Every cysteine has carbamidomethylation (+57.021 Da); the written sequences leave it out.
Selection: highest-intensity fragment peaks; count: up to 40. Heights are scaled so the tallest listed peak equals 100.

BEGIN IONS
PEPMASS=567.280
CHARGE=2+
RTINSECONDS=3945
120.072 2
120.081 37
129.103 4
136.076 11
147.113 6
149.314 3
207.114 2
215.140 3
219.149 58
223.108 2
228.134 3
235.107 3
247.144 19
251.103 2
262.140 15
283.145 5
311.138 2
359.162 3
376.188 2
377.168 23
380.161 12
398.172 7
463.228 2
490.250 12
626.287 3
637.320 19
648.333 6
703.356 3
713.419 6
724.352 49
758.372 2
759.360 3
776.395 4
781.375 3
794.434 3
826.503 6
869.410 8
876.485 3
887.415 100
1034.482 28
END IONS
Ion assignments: 887.415 = y(7), 219.149 = a(2), 724.352 = y(6), 120.081 = imm(F), 1034.482 = y(8), 377.168 = y(3), 247.144 = b(2), 637.320 = y(5), 262.140 = y(2), 490.250 = y(4), 380.161 = int(FYS-H2O), 136.076 = imm(Y), 869.410 = y(7)-H2O, 398.172 = int(FYS), 147.113 = y(1), 283.145 = int(FY-CO), 129.103 = y(1)-H2O, 235.107 = int(SF), 223.108 = int(YS-CO), 251.103 = int(YS), 311.138 = int(FY), 376.188 = int(FID), 207.114 = int(SF-CO)
Putative peptide: VFYSFIDDK 0.99
Elemental formula: C55H76N10O16; Intensity explained: 89%; Backbone bonds with an ion: 8 of 8; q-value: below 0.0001; Measured neutral mass: 1132.545 Da; Residues the ladder does not order: none

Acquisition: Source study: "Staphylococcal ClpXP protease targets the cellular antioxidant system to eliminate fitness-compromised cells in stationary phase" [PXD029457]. The sample was sourced from Staphylococcus aureus. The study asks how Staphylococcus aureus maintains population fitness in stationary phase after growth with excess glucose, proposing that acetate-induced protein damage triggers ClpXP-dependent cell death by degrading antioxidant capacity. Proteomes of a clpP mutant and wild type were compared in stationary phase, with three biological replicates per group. Proteolysis: trypsin. The mass spectrometer was Orbitrap Fusion Lumos.